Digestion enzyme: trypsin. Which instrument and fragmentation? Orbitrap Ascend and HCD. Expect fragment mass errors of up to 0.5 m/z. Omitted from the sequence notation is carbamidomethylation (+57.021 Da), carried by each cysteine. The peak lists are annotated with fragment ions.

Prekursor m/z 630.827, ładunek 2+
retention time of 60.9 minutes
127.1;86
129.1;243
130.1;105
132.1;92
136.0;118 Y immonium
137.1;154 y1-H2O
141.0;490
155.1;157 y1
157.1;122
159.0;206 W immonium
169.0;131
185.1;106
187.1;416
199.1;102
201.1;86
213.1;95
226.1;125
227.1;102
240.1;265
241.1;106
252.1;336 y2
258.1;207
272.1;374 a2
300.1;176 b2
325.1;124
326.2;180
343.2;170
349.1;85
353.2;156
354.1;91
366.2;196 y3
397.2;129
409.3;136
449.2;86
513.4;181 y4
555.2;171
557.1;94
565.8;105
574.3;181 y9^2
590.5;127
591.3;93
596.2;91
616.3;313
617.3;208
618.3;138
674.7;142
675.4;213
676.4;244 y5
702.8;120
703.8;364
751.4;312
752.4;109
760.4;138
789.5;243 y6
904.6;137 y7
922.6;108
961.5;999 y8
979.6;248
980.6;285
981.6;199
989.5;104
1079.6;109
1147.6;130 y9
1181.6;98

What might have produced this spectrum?
LWGDIYFNPK[Label:13C(6)15N(2)] - 99%

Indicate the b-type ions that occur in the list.
b2.

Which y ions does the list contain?
y1, y2, y3, y4, y5, y6, y7, y8 and y9.

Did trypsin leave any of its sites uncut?
No.

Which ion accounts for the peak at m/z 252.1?
The ion observed at m/z 252.1 is y2. It represents the last 2 residues (PK), charge 1+.